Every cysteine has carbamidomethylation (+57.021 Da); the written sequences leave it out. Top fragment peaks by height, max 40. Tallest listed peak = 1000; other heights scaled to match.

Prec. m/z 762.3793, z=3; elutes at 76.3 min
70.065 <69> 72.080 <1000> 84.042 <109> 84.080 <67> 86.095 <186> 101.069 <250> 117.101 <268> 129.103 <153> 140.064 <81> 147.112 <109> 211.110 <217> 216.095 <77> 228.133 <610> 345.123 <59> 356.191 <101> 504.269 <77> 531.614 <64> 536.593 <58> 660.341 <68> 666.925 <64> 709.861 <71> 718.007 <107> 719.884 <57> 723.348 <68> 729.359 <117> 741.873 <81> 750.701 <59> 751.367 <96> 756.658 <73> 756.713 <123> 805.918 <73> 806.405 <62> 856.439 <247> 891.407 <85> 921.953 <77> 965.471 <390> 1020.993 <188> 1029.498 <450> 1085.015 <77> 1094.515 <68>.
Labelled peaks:
ion	m/z
imm. V	72.080
b2	228.133
y17²⁺	1029.498
y16²⁺	965.471
imm. Q	101.069
y14²⁺	856.439
b2-NH3	211.110
y17-NH3²⁺	1020.993
imm. L/I	86.095
y1-H2O	129.103
precursor-NH3³⁺	756.713
y18³⁺	729.359
y1	147.112
b3	356.191
y12²⁺	741.873
y15²⁺	921.953
internal QS	216.095
y18-NH3²⁺	1085.015
y8²⁺	504.269
y13²⁺	805.918
y11²⁺	660.341
imm. K-NH3	84.080
Peptide: VQQSMTQYVNVFREEEGLK (prob. 99%)
Theoretical neutral mass: 2284.1158 Da
Mass error: +0.1 ppm
Protein: succinate dehydrogenase (sdhA, I3R8D5)
Taxon: Haloferax mediterranei
Precursor neutral mass: 2284.116 Da

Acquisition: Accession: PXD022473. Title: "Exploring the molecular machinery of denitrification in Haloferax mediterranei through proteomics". The biological material was derived from Haloferax mediterranei ATCC 33500. Enzyme used for proteolysis: trypsin. Fragmentation technique: CID.